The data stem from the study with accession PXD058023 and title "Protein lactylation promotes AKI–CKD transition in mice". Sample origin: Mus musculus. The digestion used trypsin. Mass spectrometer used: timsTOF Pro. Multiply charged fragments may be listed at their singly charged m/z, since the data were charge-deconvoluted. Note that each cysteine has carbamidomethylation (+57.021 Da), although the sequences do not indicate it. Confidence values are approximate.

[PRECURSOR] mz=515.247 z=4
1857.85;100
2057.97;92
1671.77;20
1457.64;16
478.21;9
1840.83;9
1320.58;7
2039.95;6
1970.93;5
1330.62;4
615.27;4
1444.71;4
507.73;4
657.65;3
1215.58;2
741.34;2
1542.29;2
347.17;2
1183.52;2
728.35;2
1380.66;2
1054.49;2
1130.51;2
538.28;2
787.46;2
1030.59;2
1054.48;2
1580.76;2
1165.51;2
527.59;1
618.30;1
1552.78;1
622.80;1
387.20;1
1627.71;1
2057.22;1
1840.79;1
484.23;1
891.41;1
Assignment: SLWK[hydroxyisobutyryl]HHEYYLHMDGR [probable, 90%]
PTMs: hydroxyisobutyrylation on K4; Formula: C94H132N26O25S; Calculated monoisotopic mass: 2056.9578 Da; Intensity explained: 89%; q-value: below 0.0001; Order not fixed by the main ion series: D13-R15
Peak identities:
y3: 347.17
b3: 387.20
y4: 478.21
b11+++: 527.59
int. WK[hydroxyisobutyryl]H: 538.28
y5: 615.27
int. K[hydroxyisobutyryl]HHE: 618.30
y14+++: 657.65
y6: 728.35
y7: 891.41
y8: 1054.48
y9-H2O: 1165.51
y9: 1183.52
y10: 1320.58
b9: 1330.62
y11: 1457.64
b11: 1580.76
y12: 1671.77
y13-NH3: 1840.83
y13: 1857.85
y14: 1970.93
parent: 2057.97